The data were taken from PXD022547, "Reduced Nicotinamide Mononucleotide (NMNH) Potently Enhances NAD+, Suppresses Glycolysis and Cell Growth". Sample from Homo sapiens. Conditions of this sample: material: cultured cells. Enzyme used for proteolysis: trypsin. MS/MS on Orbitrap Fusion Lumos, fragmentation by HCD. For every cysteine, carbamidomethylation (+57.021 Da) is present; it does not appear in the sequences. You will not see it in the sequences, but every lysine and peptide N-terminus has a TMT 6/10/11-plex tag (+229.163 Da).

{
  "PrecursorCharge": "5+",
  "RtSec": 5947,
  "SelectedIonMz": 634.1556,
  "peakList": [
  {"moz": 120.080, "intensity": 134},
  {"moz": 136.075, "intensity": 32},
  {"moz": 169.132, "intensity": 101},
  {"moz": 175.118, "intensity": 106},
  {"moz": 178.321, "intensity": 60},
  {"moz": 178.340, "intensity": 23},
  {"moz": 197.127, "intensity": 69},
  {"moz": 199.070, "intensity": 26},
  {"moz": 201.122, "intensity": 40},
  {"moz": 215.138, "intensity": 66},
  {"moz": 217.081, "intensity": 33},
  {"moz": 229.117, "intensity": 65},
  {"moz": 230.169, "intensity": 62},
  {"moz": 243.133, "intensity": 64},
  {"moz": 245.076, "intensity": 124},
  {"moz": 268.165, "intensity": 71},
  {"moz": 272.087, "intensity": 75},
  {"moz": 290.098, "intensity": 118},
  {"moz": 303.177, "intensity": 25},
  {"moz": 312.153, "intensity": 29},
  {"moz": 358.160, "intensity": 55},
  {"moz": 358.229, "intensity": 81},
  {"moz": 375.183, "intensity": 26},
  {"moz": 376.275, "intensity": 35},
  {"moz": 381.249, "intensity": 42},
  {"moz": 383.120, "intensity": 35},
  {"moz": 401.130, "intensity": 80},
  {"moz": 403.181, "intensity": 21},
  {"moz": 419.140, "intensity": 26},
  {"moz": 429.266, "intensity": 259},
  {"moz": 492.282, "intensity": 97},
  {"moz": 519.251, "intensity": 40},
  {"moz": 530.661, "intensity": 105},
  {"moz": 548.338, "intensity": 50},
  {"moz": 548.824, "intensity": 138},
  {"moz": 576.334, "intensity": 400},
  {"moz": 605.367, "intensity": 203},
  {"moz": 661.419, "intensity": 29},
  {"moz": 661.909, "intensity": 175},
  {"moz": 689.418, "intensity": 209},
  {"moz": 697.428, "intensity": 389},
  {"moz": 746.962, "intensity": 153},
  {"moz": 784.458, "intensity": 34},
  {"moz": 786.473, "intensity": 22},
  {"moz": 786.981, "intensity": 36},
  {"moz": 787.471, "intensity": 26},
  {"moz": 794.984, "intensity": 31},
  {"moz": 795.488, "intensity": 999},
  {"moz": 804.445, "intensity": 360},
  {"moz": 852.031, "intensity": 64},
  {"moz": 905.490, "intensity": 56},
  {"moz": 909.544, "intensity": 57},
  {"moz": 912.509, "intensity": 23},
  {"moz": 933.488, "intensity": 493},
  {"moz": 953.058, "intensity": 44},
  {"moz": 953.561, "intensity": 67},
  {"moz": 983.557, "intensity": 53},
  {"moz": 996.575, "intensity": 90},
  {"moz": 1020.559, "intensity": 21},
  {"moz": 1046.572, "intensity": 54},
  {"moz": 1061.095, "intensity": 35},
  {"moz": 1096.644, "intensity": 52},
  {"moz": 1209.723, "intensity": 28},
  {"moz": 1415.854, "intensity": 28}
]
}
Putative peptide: QAFLDELESSDLPVALLLAQHKDR (0.99)
Modified residues: only the fixed ones; Formula: C136[13C]8H234N34[15N]2O43; Calculated monoisotopic mass: 3165.7440 Da; Share of listed intensity explained: 92%; Backbone bonds with an ion: 20 of 23; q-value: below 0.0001; Protein match: CDK-activating kinase assembly factor MAT1 (MNAT1, P51948); Precursor neutral mass: 3165.742 Da; Residues whose order the peaks leave open: A19-Q20, H21-D23
Fragment matches:
m/z 120.08: imm F
m/z 169.13: internal-PV-CO
m/z 175.12: y1
m/z 197.13: internal-PV
m/z 199.07: internal-ES-H2O
m/z 201.12: internal-LD-CO
m/z 215.14: internal-EL-CO
m/z 217.08: internal-ES
m/z 229.12: internal-LD
m/z 230.17: cleaved tag
m/z 243.13: internal-EL
m/z 245.08: internal-DE
m/z 268.17: internal-PVA
m/z 272.09: internal-SSD-H2O
m/z 290.10: internal-SSD
m/z 358.16: internal-LDE
m/z 358.23: b1
m/z 381.25: internal-LPVA
m/z 403.18: internal-SSDL
m/z 419.14: internal-ESSD
m/z 429.27: b2
m/z 492.28: y6 2+
m/z 530.66: y12 3+
m/z 548.34: a3
m/z 548.82: y7 2+
m/z 576.33: b3
m/z 605.37: y8 2+
m/z 661.42: a4
m/z 661.91: y9 2+
m/z 689.42: b4
m/z 697.43: y10 2+
m/z 746.96: y11 2+
m/z 784.46: y4
m/z 786.98: y12-NH3 2+
m/z 795.49: y12 2+
m/z 804.45: b5
m/z 852.03: y13 2+
m/z 905.49: a6
m/z 909.54: y14 2+
m/z 933.49: b6
m/z 953.06: y15 2+
m/z 953.56: y15 2+ isotope
m/z 983.56: y6
m/z 996.58: y16 2+
m/z 1046.57: b7
m/z 1061.10: y17 2+
m/z 1096.64: y7
m/z 1209.72: y8